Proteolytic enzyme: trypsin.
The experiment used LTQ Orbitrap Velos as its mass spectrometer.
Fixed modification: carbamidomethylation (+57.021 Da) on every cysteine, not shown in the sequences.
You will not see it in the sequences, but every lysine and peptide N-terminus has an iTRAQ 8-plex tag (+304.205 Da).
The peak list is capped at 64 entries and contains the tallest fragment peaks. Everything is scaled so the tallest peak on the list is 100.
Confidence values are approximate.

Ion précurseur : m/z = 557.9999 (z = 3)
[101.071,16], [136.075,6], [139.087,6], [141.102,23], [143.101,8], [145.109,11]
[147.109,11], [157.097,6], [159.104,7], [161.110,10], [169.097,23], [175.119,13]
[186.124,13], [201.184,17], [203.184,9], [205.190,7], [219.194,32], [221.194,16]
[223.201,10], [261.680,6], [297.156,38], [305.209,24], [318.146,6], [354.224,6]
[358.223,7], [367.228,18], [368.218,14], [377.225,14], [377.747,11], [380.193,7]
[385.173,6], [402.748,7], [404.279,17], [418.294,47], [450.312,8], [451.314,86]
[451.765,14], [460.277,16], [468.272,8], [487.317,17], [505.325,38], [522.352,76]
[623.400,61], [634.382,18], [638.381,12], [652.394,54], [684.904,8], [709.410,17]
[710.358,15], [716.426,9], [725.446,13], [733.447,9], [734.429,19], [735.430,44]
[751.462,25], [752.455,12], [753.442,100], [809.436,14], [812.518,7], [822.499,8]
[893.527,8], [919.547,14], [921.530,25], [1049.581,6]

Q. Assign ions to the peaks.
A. 451.314 y1 +K, 522.352 y2 +A, 261.680 y2^2, 623.400 y3 +T, 751.462 y4 +Q, 822.499 y5 +A, 919.547 y6 +P, 460.277 y6^2, 418.294 b1 +L, 505.325 b2 +S, 652.394 b3 +F, 753.442 b4 +T, 921.530 b6 +PA, 1049.581 b7 +Q, 733.447 y4-H2O, 734.429 y4-NH3, 367.228 y4-H2O^2, 402.748 y5-H2O^2, 451.765 y6-NH3^2, 487.317 b2-H2O, 634.382 b3-H2O, 735.430 b4-H2O, 725.446 a4, 141.102 PA-CO internal, 169.097 PA internal, 297.156 PAQ internal, 101.071 imm. Q, 305.209 cleaved tag

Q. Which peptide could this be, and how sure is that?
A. LSFTPAQTAK
Estimated confidence: secure
Could also be: -

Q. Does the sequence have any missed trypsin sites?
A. Count: 0.

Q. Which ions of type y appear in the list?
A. y1, y2, y3, y4, y5 and y6.

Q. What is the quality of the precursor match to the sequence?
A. The calculated m/z equals 558.0012; accordingly, the error equals -2.3 ppm.